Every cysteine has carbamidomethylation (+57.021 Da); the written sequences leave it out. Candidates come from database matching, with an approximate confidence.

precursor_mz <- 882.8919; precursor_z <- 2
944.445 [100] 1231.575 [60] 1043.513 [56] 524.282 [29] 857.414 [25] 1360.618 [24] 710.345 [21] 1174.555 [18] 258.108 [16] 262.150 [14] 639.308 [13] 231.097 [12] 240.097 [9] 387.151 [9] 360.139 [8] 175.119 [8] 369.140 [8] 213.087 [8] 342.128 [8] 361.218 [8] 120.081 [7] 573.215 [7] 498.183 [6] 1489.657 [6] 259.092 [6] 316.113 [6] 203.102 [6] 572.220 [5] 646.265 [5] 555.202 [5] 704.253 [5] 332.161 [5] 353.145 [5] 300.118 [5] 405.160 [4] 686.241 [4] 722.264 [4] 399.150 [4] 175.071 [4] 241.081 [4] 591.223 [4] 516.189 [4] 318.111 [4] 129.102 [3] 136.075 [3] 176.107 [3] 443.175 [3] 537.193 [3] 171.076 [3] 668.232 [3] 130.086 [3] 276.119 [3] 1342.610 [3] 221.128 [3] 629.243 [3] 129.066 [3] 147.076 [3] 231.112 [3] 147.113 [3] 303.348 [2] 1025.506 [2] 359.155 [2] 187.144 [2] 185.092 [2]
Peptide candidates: {"SSTEEGMVSFADYVSR": 0.99}
Molecular formula: C74H113N19O29S; Calculated mass: 1763.7672 Da; Precursor mass error: +1.1 ppm; Intensity explained: 83%; Bonds covered: 14 of 15; Neutral mass: 1763.769 Da; Order taken from the database: none
Fragment annotation:
immonium F 120.081
immonium Y 136.075
a2+ 147.076
b2+ 175.071
y1+ 175.119
int TE-CO 203.102
int TE-H2O 213.087
int TE 231.097
int EE-H2O 241.081
b3-H2O+ 258.108
int EE 259.092
y2+ 262.150
b3+ 276.119
int EEG 316.113
int EGM 318.111
int TEE-H2O 342.128
int TEE 360.139
y3+ 361.218
b4-H2O+ 387.151
b4+ 405.160
b5-H2O+ 516.189
y4+ 524.282
b6-H2O+ 573.215
b6+ 591.223
y5+ 639.308
b7-H2O+ 704.253
y6+ 710.345
b7+ 722.264
y7+ 857.414
y8+ 944.445
y9-H2O+ 1025.506
y9+ 1043.513
y10+ 1174.555
y11+ 1231.575
y12-H2O+ 1342.610
y12+ 1360.618
y13+ 1489.657

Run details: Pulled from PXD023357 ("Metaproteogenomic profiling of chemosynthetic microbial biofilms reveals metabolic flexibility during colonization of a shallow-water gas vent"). Digestion of the proteins employed trypsin.